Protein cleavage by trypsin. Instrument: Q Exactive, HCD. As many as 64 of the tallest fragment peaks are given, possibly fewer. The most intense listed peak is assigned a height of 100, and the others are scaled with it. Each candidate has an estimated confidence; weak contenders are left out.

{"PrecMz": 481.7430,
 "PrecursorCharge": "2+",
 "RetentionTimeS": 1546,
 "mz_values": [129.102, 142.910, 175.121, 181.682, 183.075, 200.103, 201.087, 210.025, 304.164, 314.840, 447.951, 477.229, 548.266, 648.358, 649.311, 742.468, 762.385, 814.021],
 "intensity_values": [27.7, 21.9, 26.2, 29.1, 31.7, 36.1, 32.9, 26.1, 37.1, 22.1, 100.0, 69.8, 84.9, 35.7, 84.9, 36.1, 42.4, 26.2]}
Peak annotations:
mz,ion
477.229,y_4
548.266,y_5
649.311,y_6
762.385,y_7
201.087,b_2
129.102,y_1-H2O
183.075,b_2-H2O
Peptide: EALTASNEK
Estimated confidence: 99%
Modified residues: none | Explained intensity: 49% | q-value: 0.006